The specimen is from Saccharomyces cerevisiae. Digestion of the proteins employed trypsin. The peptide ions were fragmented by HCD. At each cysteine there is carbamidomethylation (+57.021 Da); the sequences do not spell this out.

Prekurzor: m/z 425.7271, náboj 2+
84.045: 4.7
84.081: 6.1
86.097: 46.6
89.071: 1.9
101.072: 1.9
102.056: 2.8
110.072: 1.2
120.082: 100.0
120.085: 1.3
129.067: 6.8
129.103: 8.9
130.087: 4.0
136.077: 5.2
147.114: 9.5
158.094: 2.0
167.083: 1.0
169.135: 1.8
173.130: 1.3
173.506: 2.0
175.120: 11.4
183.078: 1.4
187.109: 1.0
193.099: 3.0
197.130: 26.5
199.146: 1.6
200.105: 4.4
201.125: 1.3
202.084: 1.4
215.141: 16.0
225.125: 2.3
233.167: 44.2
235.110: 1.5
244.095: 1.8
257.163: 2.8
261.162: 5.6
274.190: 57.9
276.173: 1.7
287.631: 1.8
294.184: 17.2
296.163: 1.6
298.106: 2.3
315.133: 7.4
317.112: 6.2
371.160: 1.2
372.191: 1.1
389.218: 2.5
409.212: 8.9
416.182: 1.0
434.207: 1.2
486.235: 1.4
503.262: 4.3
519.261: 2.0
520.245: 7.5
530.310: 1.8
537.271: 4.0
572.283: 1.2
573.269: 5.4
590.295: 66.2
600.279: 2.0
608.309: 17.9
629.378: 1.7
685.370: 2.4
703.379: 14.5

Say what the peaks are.
175.120 y1 | 274.190 y2 | 389.218 y3 | 503.262 y4 | 590.295 y5 | 703.379 y6 | 261.162 b2 | 158.094 y1-NH3 | 257.163 y2-NH3 | 372.191 y3-NH3 | 486.235 y4-NH3 | 572.283 y5-H2O | 573.269 y5-NH3 | 685.370 y6-H2O | 233.167 a2 | 173.130 internal-LS-CO | 201.125 internal-LS | 202.084 internal-SN | 317.112 internal-SND | 416.182 internal-SNDV | 86.097 immonium L/I | 120.082 immonium F

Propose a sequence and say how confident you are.
FLSNDVR - confident

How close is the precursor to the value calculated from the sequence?
With a calculated m/z of 425.7245, the error comes to +6.1 ppm.

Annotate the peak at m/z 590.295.
Assignment for m/z 590.295: y5, i.e. the last 5 residues (SNDVR), charge 1+.

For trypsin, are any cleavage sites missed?
Count: 0.